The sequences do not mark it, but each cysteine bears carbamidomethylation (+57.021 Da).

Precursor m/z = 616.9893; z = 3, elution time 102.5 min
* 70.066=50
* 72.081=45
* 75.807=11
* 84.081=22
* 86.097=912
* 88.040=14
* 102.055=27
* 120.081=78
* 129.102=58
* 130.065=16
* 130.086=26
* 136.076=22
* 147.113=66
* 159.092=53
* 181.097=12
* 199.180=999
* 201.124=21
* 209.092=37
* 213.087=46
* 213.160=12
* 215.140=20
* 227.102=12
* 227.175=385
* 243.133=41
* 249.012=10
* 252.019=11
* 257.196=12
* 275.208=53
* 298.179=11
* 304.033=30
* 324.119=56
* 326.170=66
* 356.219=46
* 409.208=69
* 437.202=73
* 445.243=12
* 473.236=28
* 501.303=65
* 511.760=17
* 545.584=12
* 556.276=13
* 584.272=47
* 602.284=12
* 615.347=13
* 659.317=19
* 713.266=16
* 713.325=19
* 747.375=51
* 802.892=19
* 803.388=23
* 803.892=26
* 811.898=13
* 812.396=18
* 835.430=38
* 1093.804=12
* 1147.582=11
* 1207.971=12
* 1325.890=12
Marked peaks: y1 (147.113), y2 (275.208), y4 (501.303), y5 (615.347), y7 (835.430), y12(2+) (747.375), y13(2+) (811.898), b2 (227.175), b3 (356.219), y1-H2O (129.102), y1-NH3 (130.086), y2-H2O (257.196), y13-H2O(2+) (802.892), y13-NH3(2+) (803.388), a2 (199.180), EP-H2O internal (209.092), PD internal (213.087), IE-CO internal (215.140), EP internal (227.102), IE internal (243.133), PDL internal (326.170), PDLF internal (473.236), PDLFW internal (659.317), P immonium (70.066), K-NH3 immonium (84.081), L/I immonium (86.097), D immonium (88.040), E immonium (102.055), F immonium (120.081), Y immonium (136.076), W immonium (159.092), y13-NH3(2+) iso1 (803.892), y13(2+) iso1 (812.396)
Likeliest peptide: LIEPDLFWGYNPEKK
Est. probability: 99%
Modifications: none
Calculated mass: 1847.9458 Da
Matched intensity: 85%
Bonds covered: 7 of 14
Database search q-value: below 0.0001
Organism: Cryptococcus neoformans
Order not fixed by the main ion series: P4-W8, G9-Y10, P12-E13

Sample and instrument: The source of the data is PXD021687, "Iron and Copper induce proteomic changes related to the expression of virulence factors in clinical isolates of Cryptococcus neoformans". Sampled organism(s): Cryptococcus neoformans VNI. Sample details: strain: clinical isolate 2807 (VNI); material: cytoplasmic protein extract of yeast cells; medium: minimal medium. Protein digestion was performed with trypsin. Mass spectrometer used: Q Exactive HF.